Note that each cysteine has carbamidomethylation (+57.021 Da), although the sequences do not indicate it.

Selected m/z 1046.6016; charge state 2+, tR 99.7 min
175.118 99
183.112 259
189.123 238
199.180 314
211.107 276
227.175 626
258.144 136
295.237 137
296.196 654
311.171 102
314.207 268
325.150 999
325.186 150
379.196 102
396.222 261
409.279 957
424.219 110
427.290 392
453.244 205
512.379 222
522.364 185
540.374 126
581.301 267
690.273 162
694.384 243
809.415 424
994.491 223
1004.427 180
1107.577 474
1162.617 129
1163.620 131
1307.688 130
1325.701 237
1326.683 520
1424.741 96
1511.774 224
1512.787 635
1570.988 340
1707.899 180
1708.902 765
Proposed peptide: ILLSLPNLQQLDANLTGVGI
Conf.: 60%
Not ruled out: none found
What each peak is:
175.118 99 ?
183.112 259 ?
189.123 238 y2
199.180 314 a2
211.107 276 ?
227.175 626 b2
258.144 136 internal TGV
295.237 137 ?
296.196 654 internal LLS-H2O
311.171 102 ?
314.207 268 internal LLS
325.150 999 ?
325.186 150 internal LPN
379.196 102 ?
396.222 261 ?
409.279 957 b4-H2O
424.219 110 ?
427.290 392 b4
453.244 205 internal PNLQ
512.379 222 a5
522.364 185 b5-H2O
540.374 126 b5
581.301 267 internal PNLQQ
690.273 162 ?
694.384 243 internal PNLQQL
809.415 424 ?
994.491 223 ?
1004.427 180 ?
1107.577 474 ?
1162.617 129 ?
1163.620 131 ?
1307.688 130 ?
1325.701 237 ?
1326.683 520 ?
1424.741 96 ?
1511.774 224 ?
1512.787 635 ?
1570.988 340 ?
1707.899 180 ?
1708.902 765 ?

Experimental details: The sample was obtained from Schistosoma mansoni. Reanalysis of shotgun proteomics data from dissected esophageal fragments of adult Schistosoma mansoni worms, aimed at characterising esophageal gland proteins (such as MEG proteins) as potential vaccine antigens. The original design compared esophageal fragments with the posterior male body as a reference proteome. Conditions of this sample: material: esophageal fragment of adult worm; time: adult, 45 days after mouse infection. Cleavage enzyme: trypsin. Data were collected on Q Exactive HF.